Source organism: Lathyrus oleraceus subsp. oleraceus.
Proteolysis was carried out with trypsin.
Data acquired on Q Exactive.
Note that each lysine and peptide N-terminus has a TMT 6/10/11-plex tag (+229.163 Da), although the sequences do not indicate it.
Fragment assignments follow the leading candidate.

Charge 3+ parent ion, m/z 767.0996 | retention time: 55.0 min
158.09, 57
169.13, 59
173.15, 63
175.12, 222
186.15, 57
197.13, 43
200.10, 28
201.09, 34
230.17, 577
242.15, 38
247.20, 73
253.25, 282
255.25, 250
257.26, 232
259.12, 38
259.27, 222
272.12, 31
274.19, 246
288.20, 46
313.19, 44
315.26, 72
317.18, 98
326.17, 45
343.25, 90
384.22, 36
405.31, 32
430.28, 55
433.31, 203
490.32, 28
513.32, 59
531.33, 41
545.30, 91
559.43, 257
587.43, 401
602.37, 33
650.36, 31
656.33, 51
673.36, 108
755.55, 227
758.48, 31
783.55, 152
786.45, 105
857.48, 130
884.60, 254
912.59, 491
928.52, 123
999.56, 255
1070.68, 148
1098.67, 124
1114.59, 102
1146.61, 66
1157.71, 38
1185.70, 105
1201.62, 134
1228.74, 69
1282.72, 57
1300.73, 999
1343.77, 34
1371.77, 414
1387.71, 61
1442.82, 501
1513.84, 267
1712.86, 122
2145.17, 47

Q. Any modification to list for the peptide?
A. None.

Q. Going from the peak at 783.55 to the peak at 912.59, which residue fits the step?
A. The step is 129.04; glutamate (E) has residue mass 129.04 and matches it.

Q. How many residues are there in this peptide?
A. Residue count: 17.

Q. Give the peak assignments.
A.
y(1) +R	175.12
y(2) +V	274.19
y(5) +AAE	545.30
y(6) +Q	673.36
y(7) +I	786.45
y(8) +A	857.48
y(9) +A	928.52
y(10) +A	999.56
y(11) +D	1114.59
y(12) +S	1201.62
y(13) +W	1387.71
y(16) +PVE	1712.86
b(1) +K	587.43
b(3) +PV	783.55
b(4) +E	912.59
b(5) +W	1098.67
b(6) +S	1185.70
b(7) +D	1300.73
b(8) +A	1371.77
b(9) +A	1442.82
b(10) +A	1513.84
y(1)-NH3	158.09
y(6)-NH3	656.33
b(7)-H2O	1282.72
a(1)	559.43
a(3)	755.55
a(4)	884.60
a(5)	1070.68
a(6)	1157.71
a(8)	1343.77
int(PV-CO)	169.13
int(PV)	197.13
int(QA)	200.10
int(AE)	201.09
int(IQ)	242.15
int(AAE)	272.12
int(AIQ)	313.19
int(PVE)	326.17
int(AAIQ)	384.22
tag ion	230.17

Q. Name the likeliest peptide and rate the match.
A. KPVEWSDAAAIQAAEVR (secure, 99%)

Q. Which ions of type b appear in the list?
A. b1, b3, b4, b5, b6, b7, b8, b9 and b10.

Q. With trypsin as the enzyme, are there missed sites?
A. It has none.

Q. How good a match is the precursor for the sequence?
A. The calculated value is m/z 767.0985, and the resulting error is +1.4 ppm.